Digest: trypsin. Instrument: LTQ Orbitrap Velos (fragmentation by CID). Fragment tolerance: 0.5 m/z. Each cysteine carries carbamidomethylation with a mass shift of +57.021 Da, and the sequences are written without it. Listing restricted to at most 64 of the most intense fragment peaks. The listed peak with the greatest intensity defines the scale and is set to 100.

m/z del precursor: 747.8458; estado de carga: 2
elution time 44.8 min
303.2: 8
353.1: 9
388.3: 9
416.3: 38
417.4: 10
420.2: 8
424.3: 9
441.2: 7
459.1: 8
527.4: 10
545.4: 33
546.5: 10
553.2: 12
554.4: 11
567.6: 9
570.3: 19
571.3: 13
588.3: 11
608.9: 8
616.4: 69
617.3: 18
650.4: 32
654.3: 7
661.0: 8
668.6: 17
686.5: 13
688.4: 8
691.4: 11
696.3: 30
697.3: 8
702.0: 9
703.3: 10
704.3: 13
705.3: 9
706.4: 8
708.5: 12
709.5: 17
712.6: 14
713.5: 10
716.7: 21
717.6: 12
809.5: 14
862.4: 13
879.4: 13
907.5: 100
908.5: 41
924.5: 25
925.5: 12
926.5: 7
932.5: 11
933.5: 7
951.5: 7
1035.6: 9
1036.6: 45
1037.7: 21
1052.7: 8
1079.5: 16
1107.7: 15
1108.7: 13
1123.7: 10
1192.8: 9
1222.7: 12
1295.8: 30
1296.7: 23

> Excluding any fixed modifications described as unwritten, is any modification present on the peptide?
No modification to report.

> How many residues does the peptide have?
13 residues long.

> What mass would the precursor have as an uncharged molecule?
Taking the proton mass 1.00728 off the m/z and then multiplying by 2 gives 1493.677 Da.

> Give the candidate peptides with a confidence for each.
SANDAEYQAELQR
Reliability: high, 99%

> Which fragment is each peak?
907.5,y7
616.4,y5
1036.6,y8
908.5,y7 iso1
416.3,y3
545.4,y4
1037.7,y8 iso1
570.3,b6-18
617.3,y5 iso1
1079.5,b10
1107.7,y9
879.4,b8
862.4,b8-17
1222.7,y10
932.5,b9-18
588.3,b6
417.4,y3 iso1
527.4,y4-18
546.5,y4 iso1
388.3,b4
459.1,b5
303.2,y2
441.2,b5-18

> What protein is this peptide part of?
(thale cress) hypothetical protein (AT9943_LOCUS7539, A0A7G2EAQ3), residues 248 to 260; number of other genes with the same peptide: 5.

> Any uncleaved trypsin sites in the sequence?
Count: 0.

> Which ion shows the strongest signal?
You are looking at y7 at m/z 907.5, which corresponds to the last 7 residues (YQAELQR), charge 1+.